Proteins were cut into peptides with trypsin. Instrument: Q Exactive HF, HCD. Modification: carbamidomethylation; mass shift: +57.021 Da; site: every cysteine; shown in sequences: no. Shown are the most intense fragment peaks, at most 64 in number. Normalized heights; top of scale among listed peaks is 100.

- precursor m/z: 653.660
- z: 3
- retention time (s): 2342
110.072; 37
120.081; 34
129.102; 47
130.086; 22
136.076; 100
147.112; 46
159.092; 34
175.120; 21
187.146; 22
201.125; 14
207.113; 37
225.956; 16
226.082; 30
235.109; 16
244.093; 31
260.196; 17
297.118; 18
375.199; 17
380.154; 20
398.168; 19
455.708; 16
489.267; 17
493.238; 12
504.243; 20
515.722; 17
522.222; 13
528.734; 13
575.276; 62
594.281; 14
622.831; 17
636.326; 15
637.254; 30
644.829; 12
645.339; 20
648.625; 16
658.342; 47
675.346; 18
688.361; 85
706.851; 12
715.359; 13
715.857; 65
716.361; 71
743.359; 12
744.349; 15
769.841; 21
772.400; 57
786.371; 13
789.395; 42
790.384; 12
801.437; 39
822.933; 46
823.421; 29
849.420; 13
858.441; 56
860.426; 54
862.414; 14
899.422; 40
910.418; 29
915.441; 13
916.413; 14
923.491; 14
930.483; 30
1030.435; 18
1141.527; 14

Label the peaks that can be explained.
175.120 -> y1, 226.082 -> b2-H2O, 244.093 -> b2, 297.118 -> b3-H2O, 375.199 -> y3, 398.168 -> b4-H2O, 504.243 -> y4, 575.276 -> y5, 622.831 -> y11++, 658.342 -> y12++, 688.361 -> y6, 706.851 -> y13-H2O++, 715.857 -> y13++, 716.361 -> y13++ isotope, 772.400 -> y14++, 786.371 -> b8, 801.437 -> y7, 822.933 -> y15++, 858.441 -> y16++, 930.483 -> y8

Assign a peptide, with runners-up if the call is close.
ENATIDAADKEILAEAER (99%)
Another precursor seems to contribute: YSGHWLGDNAANWNDIK, 3+, precursor 654.30. Ions: 147.112 -> y1, 260.196 -> y2, 489.267 -> y4, 675.346 -> y5, 744.349 -> b6, 860.426 -> y7, 1030.435 -> b9